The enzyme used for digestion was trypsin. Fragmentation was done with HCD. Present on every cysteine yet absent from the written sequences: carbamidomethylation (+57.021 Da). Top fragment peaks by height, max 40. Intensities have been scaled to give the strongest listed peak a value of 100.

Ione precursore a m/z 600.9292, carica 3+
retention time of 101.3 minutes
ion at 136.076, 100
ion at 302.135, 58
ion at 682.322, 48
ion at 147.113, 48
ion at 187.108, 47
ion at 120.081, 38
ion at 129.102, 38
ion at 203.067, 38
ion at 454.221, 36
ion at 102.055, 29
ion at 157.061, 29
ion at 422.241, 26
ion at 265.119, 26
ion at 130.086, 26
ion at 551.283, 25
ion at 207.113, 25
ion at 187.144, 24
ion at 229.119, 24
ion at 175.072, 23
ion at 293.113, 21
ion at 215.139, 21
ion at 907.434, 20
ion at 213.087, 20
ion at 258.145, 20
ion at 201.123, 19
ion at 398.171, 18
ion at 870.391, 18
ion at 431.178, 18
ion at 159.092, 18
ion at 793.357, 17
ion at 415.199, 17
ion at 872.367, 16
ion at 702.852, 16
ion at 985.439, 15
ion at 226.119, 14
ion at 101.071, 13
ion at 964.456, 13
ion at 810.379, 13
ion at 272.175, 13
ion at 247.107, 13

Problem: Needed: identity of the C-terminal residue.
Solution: Lysine, i.e. K.

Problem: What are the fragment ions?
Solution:
147.113: y_1 +K
422.241: y_3 +FQ
551.283: y_4 +E
682.322: y_5 +M
810.379: y_6 +Q
907.434: y_7 +P
454.221: y_7²⁺
964.456: y_8 +G
203.067: b_2 +SD
302.135: b_3 +V
431.178: b_4 +E
129.102: y_1-H2O
130.086: y_1-NH3
258.145: y_2-NH3
793.357: y_6-NH3
175.072: a_2
201.123: internal VE-CO
226.119: internal PQ
229.119: internal VE
265.119: internal EY-CO
293.113: internal EY
101.071: imm(Q)
102.055: imm(E)
120.081: imm(F)
136.076: imm(Y)

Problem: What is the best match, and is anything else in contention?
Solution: SDVEYENGPQMEFQK (0.99)

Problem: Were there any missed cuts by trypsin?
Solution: None were missed.

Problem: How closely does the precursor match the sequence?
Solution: Theory gives m/z 600.9297; the error is then -0.8 ppm.

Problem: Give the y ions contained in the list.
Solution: y1, y3, y4, y5, y6, y7 and y8.

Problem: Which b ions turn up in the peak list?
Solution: b2, b3 and b4.